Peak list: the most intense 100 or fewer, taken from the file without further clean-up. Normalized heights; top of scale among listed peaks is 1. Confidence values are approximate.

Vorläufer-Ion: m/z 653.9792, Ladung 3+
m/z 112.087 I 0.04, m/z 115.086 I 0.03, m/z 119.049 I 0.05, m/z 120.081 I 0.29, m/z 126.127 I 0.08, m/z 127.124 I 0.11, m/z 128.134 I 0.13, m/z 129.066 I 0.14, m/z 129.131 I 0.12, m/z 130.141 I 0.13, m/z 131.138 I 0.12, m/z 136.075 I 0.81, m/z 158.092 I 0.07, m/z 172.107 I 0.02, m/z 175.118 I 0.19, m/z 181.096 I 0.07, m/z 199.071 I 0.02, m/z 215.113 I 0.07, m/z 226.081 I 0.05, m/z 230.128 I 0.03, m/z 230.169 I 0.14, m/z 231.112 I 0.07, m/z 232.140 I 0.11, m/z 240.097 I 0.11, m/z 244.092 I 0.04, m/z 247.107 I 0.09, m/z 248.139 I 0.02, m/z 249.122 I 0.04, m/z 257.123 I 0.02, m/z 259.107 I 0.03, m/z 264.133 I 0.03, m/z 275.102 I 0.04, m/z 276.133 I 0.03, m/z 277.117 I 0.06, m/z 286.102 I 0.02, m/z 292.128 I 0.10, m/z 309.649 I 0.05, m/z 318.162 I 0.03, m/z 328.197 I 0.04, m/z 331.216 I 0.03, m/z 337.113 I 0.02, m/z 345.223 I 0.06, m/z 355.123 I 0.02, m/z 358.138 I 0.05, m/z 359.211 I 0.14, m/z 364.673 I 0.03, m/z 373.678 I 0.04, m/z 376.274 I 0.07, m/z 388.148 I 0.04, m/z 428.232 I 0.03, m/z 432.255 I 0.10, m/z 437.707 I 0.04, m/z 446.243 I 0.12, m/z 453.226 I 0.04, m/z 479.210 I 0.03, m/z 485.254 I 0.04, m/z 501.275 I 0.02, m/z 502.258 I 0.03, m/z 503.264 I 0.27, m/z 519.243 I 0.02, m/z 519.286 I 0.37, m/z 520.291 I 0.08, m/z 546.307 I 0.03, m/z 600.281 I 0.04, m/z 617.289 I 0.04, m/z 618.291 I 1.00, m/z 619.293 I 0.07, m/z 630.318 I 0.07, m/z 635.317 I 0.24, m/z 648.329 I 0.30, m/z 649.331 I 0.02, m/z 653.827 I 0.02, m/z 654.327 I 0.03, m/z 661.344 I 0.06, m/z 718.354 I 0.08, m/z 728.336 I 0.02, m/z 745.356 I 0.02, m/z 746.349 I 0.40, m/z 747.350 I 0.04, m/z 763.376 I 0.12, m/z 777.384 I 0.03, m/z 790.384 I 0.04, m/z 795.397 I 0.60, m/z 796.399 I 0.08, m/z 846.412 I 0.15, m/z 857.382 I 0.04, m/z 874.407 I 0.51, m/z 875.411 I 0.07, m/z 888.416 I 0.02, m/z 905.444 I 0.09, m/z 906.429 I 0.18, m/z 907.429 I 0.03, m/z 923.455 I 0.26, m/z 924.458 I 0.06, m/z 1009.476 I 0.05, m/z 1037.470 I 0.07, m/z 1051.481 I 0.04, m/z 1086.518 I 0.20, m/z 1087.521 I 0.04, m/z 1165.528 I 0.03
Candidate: (+229.16)-ESGDQQYQFESSLGR
Match confidence: 0.99
Other candidates: -
PTMs: a TMT 6/10/11-plex tag on the N-terminus | Theoretical neutral mass: 1958.9173 Da | Intensity explained: 83% | Bonds covered: 14 of 14 | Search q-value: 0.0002 | Protein: Uncharacterized protein (CHLRE_12g511750v5, A8IKV8) | Location: 179-193 | Species: Chlamydomonas reinhardtii | Neutral mass: 1958.916 Da | Stretches of unproven order: none
Assignments: b4 = 618.291 | imm. Y = 136.075 | y7 = 795.397 | b6 = 874.407 | b5 = 746.349 | y5 = 519.286 | y6 = 648.329 | imm. F = 120.081 | b3 = 503.264 | y8 = 923.455 | y9 = 1086.518 | y1 = 175.118 | y8-NH3 = 906.429 | a6 = 846.412 | cleaved tag = 230.169 | b1 = 359.211 | reporter ion = 130.141 | reporter ion = 128.134 | reporter ion = 129.131 | b2 = 446.243 | reporter ion = 131.138 | reporter ion = 127.124 | y2 = 232.140 | internal QY = 292.128 | y4 = 432.255 | y8-H2O = 905.444 | reporter ion = 126.127 | y7 isotope = 796.399 | y5 isotope = 520.291 | a5 = 718.354 | y6-H2O = 630.318 | b4 isotope = 619.293 | b6 isotope = 875.411 | y1-NH3 = 158.092 | b7 = 1037.470 | y2-NH3 = 215.113 | y3 = 345.223 | internal FE = 277.117 | y8 isotope = 924.458 | a7 = 1009.476 | b3-H2O = 485.254 | y8-H2O++ = 453.226 | y3-NH3 = 328.197 | b4-H2O = 600.281 | internal SGDQ = 388.148 | b6-NH3 = 857.382 | internal DQ = 244.092 | imm. R-NH3 = 112.087 | internal FE-CO = 249.122 | y9 isotope = 1087.521 | b5 isotope = 747.350 | b2-H2O = 428.232 | y7-H2O = 777.384 | internal FE-H2O = 259.107 | internal QF = 276.133 | y5-NH3 = 502.258 | y8-NH3 isotope = 907.429 | a1 = 331.216 | b8 = 1165.528 | internal QY-CO = 264.133 | internal QF-CO = 248.139 | y6 isotope = 649.331 | y5-H2O = 501.275 | b5-H2O = 728.336 | internal QQ = 257.123

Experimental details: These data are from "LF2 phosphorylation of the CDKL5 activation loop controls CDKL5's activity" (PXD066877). The sample was sourced from Chlamydomonas reinhardtii. Sample conditions: method: TMT 6-plex, Q Exactive Plus. Peptides were generated by digestion with trypsin. Fragmentation by HCD.